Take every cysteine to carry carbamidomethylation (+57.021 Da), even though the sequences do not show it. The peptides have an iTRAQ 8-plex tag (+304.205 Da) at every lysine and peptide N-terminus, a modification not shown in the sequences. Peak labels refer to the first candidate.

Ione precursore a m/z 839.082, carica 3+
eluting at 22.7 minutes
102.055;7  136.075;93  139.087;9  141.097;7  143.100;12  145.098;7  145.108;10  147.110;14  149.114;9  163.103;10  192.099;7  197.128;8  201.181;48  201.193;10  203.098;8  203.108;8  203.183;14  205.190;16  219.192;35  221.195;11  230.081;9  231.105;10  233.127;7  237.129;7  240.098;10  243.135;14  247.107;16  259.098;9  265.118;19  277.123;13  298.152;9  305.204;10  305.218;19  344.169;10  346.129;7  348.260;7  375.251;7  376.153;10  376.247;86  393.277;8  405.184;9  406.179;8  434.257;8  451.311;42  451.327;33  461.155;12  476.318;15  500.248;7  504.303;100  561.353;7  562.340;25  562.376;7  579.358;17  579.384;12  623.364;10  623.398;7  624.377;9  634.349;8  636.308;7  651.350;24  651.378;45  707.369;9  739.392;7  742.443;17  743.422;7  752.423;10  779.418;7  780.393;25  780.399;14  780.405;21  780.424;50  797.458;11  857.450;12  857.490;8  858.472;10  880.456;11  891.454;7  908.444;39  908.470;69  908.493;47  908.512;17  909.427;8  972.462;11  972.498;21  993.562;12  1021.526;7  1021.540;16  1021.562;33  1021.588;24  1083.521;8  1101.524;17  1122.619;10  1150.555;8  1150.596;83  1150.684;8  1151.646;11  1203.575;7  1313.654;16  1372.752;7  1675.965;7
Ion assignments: 102.055: imm(E), 136.075: imm(Y), 247.107: int YT-H2O, 265.118: int YT, 348.260: a1, 376.247: b1, 451.311: y1, 476.318: a2, 504.303: b2, 562.340: y2-NH3, 579.384: y2, 634.349: b3-NH3, 651.378: b3, 742.443: y3, 752.423: a4, 780.424: b4, 857.450: y4, 891.454: b5-NH3, 908.470: b5, 972.498: y5, 993.562: a6, 1021.562: b6, 1083.521: y6-H2O, 1101.524: y6, 1150.596: b7, 1313.654: b8
First choice: AQFEQLEYTEDDYQK
P(correct): 99%
Modified residues: only the fixed ones | Formula: C98[13C]14H167N25[15N]2O38 | Calculated mass: 2514.2376 Da | Intensity explained: 47% | Backbone bonds with an ion: 14 of 14 | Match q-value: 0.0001 | Neutral mass: 2514.224 Da | Stretches of unproven order: none

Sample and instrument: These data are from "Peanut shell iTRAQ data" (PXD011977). Sampled organism(s): Arachis hypogaea. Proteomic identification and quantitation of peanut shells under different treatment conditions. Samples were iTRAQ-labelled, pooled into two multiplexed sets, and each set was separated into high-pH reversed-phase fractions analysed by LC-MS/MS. Recorded for this sample: run type: fraction series; material: shell; extract: high-pH reversed-phase peptide fraction; itraq channels: mixed treatment conditions. Digestion was done with trypsin. Measurements were performed with TripleTOF 5600 as the instrument.